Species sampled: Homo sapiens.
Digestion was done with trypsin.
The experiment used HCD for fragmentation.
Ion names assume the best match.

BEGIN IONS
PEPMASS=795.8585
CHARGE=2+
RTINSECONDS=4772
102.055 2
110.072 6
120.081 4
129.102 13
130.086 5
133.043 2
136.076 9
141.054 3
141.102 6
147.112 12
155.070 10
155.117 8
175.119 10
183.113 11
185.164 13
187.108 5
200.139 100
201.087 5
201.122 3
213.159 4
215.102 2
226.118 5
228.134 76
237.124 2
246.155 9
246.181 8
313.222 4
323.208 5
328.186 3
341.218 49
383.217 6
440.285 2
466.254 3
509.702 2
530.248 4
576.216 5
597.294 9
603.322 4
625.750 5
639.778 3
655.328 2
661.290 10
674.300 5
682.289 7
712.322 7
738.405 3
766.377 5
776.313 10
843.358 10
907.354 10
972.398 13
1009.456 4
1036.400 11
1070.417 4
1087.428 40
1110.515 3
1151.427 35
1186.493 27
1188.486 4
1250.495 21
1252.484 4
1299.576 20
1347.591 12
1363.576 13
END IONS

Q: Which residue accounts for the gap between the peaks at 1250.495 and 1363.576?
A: Measured gap 113.081 versus residue mass 113.084: a match to leucine or isoleucine (L/I).

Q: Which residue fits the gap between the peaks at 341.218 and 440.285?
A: The residue mass of valine (V) is 99.068, which matches the gap of 99.067.

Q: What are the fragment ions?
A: 175.12 y1 +R; 246.16 y2 +A; 383.22 y3 +H; 530.25 y4 +M[Oxidation]; 661.29 y5 +M; 776.31 y6 +D; 907.35 y7 +M; 1036.40 y8 +E; 1151.43 y9 +D; 576.22 y9(2+); 1250.50 y10 +V; 625.75 y10(2+); 1363.58 y11 +L; 682.29 y11(2+); 228.13 b2 +NI; 341.22 b3 +L; 440.29 b4 +V; 466.25 y4-CH4SO; 597.29 y5-CH4SO; 712.32 y6-CH4SO; 843.36 y7-CH4SO; 972.40 y8-CH4SO; 509.70 y8-H2O(2+); 1087.43 y9-CH4SO; 1186.49 y10-CH4SO; 1299.58 y11-CH4SO; 323.21 b3-H2O; 200.14 a2; 313.22 a3; 185.16 LV-CO internal; 187.11 VD-CO internal; 213.16 LV internal; 215.10 VD internal; 328.19 LVD internal; 102.06 immonium E; 110.07 immonium H

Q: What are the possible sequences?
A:
#1 NILVDEMDMM[Oxidation]HAR, 90%
#2 NILVDEMDM[Oxidation]MHAR, 5%
The peaks do not settle the modification site.